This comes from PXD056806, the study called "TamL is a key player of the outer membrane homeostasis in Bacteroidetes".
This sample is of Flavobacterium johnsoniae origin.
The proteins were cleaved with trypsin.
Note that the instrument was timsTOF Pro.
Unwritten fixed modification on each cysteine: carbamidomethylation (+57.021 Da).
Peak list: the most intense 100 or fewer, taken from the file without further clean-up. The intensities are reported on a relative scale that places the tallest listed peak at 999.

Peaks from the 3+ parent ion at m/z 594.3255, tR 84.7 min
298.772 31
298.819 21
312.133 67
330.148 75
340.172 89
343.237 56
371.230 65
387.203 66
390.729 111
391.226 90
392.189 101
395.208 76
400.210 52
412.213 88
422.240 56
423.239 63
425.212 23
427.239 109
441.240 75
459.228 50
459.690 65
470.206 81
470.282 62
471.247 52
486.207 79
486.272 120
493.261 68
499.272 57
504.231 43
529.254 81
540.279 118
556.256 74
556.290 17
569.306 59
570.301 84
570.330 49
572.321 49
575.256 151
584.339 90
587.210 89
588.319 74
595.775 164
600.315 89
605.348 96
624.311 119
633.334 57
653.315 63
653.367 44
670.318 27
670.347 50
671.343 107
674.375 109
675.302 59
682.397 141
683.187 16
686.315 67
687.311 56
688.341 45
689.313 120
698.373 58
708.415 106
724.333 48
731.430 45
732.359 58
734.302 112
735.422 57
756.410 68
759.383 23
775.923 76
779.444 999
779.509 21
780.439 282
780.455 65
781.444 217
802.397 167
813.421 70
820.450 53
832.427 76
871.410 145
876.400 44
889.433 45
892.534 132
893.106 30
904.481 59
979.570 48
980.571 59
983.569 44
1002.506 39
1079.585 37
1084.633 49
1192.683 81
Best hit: AMLGMANLSLPIFAGFK [90%]
Molecular formula: C83H133N19O20S2 | Error: +7.3 ppm | Matched intensity: 29% | Protein's organism: Flavobacterium johnsoniae
Fragment annotation:
* 779.444 = y7
* 802.397 = b8
* 871.410 = b9-H2O
* 682.397 = y6
* 892.534 = y8
* 486.272 = int(PIFAG)
* 689.313 = b7
* 588.319 = precursor-H2O+++
* 780.455 = y7 isotope
* 569.306 = y5
* 422.240 = y4
* 979.570 = y9
* 889.433 = b9
* 504.231 = b5
* 1002.506 = b10